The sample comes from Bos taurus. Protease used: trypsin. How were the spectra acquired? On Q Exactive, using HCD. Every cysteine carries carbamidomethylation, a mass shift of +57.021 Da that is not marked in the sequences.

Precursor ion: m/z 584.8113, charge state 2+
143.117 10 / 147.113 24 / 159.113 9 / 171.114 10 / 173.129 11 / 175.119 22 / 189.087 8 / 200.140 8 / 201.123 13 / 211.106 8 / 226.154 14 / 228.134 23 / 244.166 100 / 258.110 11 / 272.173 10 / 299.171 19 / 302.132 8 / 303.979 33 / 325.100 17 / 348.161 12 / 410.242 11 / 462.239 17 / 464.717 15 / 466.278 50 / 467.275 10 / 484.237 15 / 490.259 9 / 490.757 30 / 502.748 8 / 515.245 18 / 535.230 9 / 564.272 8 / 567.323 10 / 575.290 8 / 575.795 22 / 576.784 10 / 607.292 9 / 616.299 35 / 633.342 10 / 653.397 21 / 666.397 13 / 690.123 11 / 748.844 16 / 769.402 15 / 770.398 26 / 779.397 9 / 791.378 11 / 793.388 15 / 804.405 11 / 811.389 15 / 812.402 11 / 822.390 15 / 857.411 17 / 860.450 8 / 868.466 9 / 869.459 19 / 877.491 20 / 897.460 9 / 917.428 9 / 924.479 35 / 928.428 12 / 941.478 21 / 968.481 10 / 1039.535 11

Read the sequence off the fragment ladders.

For precursor m/z 584.8113 and charge 2+: neutral mass 1167.608 Da.

Beginning at water plus a proton (19.018), read the y ions from the C-terminus:
y1 175.119: +156.101 = R
y2 272.173: +97.054 = P
y4 466.278: +194.105 = a mass that would fit P + P
y5 567.323: +101.045 = T
y6 666.397: +99.074 = V
y8 941.478: +275.081 = possibly M(+15.99) + Q (order not shown)
MH+ minus the last y ion: 227.14 = possibly A + R, or L/I + N, or Q + V (order not shown)

b fragments, read from the N-terminus, starting with one proton (1.007):
b2 228.134: +227.127 = possibly A + R, or L/I + N, or Q + V (order not shown)
b? 897.460: +669.326 = a stretch of undetermined residues
End of the b ladder to MH+ - H2O: 253.14 = possibly P + R (order not shown)

So far the sequence reads <227.127><275.081>VT<194.105>PR, with masses in place of the unread parts.

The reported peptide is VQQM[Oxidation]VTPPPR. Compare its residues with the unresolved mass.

VQ accounts for the 227.127 gap (calc. 227.127).
QM[Oxidation] accounts for the 275.081 gap (calc. 275.094).
PP accounts for the 194.105 gap (calc. 194.106).
The whole peptide comes to 1167.607 Da, against 1167.608 measured.

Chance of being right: 99%
Fragment matches: 466.278: y4 | 924.479: y8-NH3 | 228.134: b2 | 575.795: prec-H2O^2+ | 175.119: y1 | 941.478: y8 | 877.491: y8-CH4SO | 869.459: a8 | 462.239: y8-H2O^2+ | 666.397: y6 | 348.161: int(M[Oxidation]VT) | 567.323: y5 | 272.173: y2 | 897.460: b8 | 211.106: b2-NH3 | 200.140: a2